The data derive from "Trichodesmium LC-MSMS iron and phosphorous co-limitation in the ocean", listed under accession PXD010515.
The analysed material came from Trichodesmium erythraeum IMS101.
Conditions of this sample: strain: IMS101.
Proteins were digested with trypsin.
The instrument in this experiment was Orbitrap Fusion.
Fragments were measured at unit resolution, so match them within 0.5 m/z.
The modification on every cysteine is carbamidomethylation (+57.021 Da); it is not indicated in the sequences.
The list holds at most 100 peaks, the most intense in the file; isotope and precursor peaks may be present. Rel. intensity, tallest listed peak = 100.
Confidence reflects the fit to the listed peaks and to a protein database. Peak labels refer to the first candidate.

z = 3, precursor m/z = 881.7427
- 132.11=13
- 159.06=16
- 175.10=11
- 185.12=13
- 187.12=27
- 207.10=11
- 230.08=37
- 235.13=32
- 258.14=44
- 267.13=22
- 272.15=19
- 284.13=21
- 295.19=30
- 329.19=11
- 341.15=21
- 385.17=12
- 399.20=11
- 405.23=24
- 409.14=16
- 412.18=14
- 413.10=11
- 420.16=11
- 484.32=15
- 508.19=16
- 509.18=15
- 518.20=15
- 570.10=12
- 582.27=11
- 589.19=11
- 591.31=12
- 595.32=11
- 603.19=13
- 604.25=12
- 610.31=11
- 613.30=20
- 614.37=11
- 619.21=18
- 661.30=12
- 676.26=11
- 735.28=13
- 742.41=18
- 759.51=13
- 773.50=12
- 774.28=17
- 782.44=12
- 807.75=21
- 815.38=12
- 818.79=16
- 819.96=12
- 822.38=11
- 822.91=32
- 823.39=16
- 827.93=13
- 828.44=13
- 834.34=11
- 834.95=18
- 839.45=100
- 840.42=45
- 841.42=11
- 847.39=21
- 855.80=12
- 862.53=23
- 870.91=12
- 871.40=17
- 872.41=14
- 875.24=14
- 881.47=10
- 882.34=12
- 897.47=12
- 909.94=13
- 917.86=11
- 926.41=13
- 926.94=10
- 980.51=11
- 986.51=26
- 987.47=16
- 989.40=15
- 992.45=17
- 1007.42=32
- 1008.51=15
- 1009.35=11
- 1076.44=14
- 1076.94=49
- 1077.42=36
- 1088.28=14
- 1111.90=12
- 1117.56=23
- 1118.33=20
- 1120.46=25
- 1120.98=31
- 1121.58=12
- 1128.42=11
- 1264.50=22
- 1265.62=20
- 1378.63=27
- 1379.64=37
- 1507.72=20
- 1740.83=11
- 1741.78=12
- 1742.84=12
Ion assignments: [(159.06, "W immonium"), (175.10, "y_1"), (230.08, "a_2"), (258.14, "b_2"), (272.15, "y_2"), (295.19, "b_5^2+"), (385.17, "y_3"), (405.23, "b_3"), (484.32, "y_4"), (589.19, "b_5"), (595.32, "y_5-H2O"), (613.30, "y_5"), (742.41, "y_6"), (822.38, "y_13^2+ or y_7-NH3"), (839.45, "y_7"), (840.42, "y_7 iso1"), (871.40, "y_14^2+"), (986.51, "y_8"), (987.47, "y_8 iso1"), (992.45, "y_16^2+"), (1007.42, "b_17-H2O^2+ or b_17-NH3^2+"), (1076.94, "y_18^2+"), (1117.56, "y_9"), (1120.46, "b_10-NH3 or y_19^2+"), (1120.98, "b_19-H2O^2+"), (1264.50, "y_10"), (1265.62, "y_10 iso1"), (1378.63, "y_11"), (1379.64, "b_12"), (1740.83, "y_14"), (1741.78, "y_14 iso1")]
Rank 1: AWM(ox)SPADQPHQNFMFPEEVLPR [99%]
PTMs: oxidation on M3; Monoisotopic mass: 2642.2046 Da; Error: +0.6 ppm; Explained intensity: 43%; Bond coverage: 17 of 21; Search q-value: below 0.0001; Protein: Photosystem II D2 protein (psbD, Q116J3); Protein's organism: Trichodesmium erythraeum; Observed mass: 2642.206 Da